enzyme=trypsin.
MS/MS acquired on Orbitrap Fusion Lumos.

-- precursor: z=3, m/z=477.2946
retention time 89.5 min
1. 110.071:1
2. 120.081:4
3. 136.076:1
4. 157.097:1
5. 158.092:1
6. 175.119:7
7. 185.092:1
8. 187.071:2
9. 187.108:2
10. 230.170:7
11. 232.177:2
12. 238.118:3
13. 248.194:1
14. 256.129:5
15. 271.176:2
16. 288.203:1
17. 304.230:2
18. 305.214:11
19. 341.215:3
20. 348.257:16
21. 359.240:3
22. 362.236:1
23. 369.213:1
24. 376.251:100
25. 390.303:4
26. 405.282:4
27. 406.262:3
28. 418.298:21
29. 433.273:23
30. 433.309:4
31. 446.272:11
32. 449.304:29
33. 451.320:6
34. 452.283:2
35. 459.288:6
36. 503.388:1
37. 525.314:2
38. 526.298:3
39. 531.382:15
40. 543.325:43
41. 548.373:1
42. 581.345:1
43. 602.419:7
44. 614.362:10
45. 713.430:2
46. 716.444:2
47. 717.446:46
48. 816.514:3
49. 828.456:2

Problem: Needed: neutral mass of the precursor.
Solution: 1428.862 Da = 3 × (m/z − 1.00728).

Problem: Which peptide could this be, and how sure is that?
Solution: [+304.2071]-LIADVAPSAIR
Estimated confidence: high
Runners-up: none found

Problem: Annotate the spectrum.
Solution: 175.119 y_1; 288.203 y_2; 359.240 y_3; 446.272 y_4; 543.325 y_5; 614.362 y_6; 713.430 y_7; 828.456 y_8; 418.298 b_1; 531.382 b_2; 602.419 b_3; 717.446 b_4; 816.514 b_5; 158.092 y_1-NH3; 271.176 y_2-NH3; 525.314 y_5-H2O; 526.298 y_5-NH3; 390.303 a_1; 503.388 a_2; 157.097 internal PS-CO; 185.092 internal PS; 187.071 internal AD; 238.118 internal APS-H2O; 256.129 internal APS; 369.213 internal PSAI; 305.214 tag ion